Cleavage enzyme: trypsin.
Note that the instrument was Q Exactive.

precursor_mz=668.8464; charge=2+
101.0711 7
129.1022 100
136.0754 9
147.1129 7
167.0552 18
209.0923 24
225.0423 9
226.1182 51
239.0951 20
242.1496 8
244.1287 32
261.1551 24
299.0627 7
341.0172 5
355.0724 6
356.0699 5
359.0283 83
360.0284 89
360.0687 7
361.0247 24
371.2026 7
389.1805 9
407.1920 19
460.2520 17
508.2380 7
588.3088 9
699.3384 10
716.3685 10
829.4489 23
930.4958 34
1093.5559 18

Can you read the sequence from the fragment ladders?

Precursor at m/z 668.8464 and 2+, hence neutral mass 1335.678 Da.

Here is the y series, read from the C-terminus and starting from water plus a proton (19.018):
y1 147.1129: +128.0951 = K
y2 261.1551: +114.0422 = N
y4 460.2520: +199.0969 = a gap that could be A + Q
y5 588.3088: +128.0568 = Q
y6 716.3685: +128.0597 = Q
y7 829.4489: +113.0804 = L/I
y8 930.4958: +101.0469 = T
y9 1093.5559: +163.0601 = Y
Beyond the last y ion, up to the whole peptide (MH+): 243.13 = a gap that could be D + K, or R + S

Start at 1.007 (a proton) and follow the b series from the N-terminus:
b2 244.1287: +243.1214 = a gap that could be D + K, or R + S
b3 407.1920: +163.0633 = Y
b4 508.2380: +101.0460 = T

Combined: [gap 243.1214]YTLQQ[gap 199.0969]NK. These steps give only the mass of each gap. Leu and Ile weigh the same, so both are written L.

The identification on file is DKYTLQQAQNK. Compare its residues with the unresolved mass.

243.1214 = DK (calculated 243.122)
199.0969 = AQ (calculated 199.096)
The whole peptide comes to 1335.678 Da, against 1335.678 measured.

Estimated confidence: confident
Matched peaks: 101.07 (immonium Q) | 129.10 (y1-H2O+) | 136.08 (immonium Y) | 147.11 (y1+) | 226.12 (b2-H2O+) | 244.13 (b2+) | 261.16 (y2+) | 371.20 (y3-H2O+) | 389.18 (b3-H2O+) | 407.19 (b3+) | 460.25 (y4+) | 508.24 (b4+) | 588.31 (y5+) | 699.34 (y6-NH3+) | 716.37 (y6+) | 829.45 (y7+) | 930.50 (y8+) | 1093.56 (y9+)